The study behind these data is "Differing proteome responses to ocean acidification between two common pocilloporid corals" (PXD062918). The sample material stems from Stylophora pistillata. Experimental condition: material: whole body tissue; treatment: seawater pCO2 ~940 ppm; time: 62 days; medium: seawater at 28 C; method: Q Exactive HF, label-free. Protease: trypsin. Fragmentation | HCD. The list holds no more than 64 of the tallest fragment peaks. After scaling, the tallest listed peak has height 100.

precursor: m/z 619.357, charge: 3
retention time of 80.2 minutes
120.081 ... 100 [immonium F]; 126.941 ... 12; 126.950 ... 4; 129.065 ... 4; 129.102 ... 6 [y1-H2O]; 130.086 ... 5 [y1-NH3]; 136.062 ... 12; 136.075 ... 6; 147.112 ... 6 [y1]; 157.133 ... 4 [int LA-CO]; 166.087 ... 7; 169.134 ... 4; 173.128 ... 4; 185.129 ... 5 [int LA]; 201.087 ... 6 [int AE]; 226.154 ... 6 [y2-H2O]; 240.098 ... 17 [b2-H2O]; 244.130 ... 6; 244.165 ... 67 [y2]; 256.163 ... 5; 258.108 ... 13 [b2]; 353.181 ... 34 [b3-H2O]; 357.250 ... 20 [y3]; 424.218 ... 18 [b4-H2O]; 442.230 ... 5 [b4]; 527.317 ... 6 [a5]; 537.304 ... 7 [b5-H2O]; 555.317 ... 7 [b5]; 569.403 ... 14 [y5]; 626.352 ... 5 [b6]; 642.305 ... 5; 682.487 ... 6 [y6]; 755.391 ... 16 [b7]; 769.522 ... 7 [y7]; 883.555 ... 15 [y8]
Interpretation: EQLAIAEFANSLLVIPK [99%]
Modifications: none
Calculated mass: 1855.0455 Da
Share of listed intensity explained: 85%
Bond coverage: 12 of 16
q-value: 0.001
Source protein: T-complex protein 1 subunit alpha (TCP1, A0A2B4SGK7)
Location: 385-401
Species: Stylophora pistillata
Precursor neutral mass: 1855.049 Da
Residues the ladder does not order: E1-Q2, L3-A4, F8-A9, L13-V14